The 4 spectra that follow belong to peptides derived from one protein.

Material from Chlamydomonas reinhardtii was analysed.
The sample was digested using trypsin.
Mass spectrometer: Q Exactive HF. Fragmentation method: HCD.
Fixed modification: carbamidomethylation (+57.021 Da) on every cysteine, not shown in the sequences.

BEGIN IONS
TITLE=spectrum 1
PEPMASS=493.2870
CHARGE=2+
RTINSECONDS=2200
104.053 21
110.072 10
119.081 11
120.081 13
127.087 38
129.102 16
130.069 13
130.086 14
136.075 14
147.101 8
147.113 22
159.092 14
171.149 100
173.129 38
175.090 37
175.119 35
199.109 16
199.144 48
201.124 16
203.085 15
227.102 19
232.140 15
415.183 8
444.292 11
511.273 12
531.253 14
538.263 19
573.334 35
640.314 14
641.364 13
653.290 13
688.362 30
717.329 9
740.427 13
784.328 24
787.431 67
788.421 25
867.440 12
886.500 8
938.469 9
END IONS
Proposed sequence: VVVDEAVVR (firm, 99%)
Peak annotations:
171.149	a2
787.431	y7
199.144	b2
175.119	y1
573.334	y5
688.362	y6
444.292	y4
415.183	internal VDEA
886.500	y8

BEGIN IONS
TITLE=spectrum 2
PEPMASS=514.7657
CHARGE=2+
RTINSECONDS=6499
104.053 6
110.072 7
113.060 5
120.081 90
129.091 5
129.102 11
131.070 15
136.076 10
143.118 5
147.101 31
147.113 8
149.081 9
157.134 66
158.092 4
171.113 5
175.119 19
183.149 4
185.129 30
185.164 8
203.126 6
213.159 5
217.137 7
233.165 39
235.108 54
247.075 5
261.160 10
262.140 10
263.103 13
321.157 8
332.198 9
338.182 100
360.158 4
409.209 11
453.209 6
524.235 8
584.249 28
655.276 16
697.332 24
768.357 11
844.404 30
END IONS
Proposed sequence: ALFIMDYR (firm, 99%)
Peak annotations:
338.182	y2
120.081	Imm-F
157.134	a2
233.165	internal LF-CO
844.404	y6
185.129	b2
584.249	y4
697.332	y5
175.119	y1
261.160	internal LF
136.076	Imm-Y
332.198	b3
321.157	y2-NH3
104.053	Imm-M
453.209	y3
247.075	internal MD
360.158	internal IMD
158.092	y1-NH3

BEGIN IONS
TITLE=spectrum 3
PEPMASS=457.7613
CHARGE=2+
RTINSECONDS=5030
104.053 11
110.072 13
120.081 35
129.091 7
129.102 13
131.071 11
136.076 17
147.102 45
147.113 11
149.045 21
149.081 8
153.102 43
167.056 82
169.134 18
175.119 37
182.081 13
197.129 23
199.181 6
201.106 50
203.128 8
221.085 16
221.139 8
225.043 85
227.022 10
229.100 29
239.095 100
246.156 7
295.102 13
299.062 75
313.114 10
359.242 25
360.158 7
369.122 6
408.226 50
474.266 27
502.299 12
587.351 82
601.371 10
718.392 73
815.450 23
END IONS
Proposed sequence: VPMLDLAR (firm, 99%)
Peak annotations:
587.351	y5
718.392	y6
408.226	y7 2+
175.119	y1
474.266	y4
359.242	y3
197.129	b2
815.450	y7
169.134	a2
104.053	Imm-M
360.158	internal MLD
246.156	y2

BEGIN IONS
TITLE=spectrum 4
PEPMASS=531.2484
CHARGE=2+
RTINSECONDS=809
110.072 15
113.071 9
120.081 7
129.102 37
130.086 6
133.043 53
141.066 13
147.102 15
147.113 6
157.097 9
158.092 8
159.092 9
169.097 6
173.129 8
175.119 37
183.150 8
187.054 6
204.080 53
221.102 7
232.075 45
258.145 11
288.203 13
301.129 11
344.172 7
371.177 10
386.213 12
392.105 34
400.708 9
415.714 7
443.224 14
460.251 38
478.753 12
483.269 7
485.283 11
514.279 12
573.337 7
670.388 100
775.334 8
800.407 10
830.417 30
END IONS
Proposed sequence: CACPLPSTR (firm, 99%)
Peak annotations:
670.388	y6
133.043	a1
204.080	a2
232.075	b2
460.251	y4
175.119	y1
392.105	b3
830.417	y7
443.224	y4-NH3
371.177	internal CPL
158.092	y1-NH3
573.337	y5
415.714	y7 2+

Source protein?
Uncharacterized protein (CHLRE_13g562250v5, A0A2K3CZ11).

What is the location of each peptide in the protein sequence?
VVVDEAVVR (242-250), VPMLDLAR (598-605), CACPLPSTR (650-658), ALFIMDYR (670-677).

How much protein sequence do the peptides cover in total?
34/1471 residues (2%).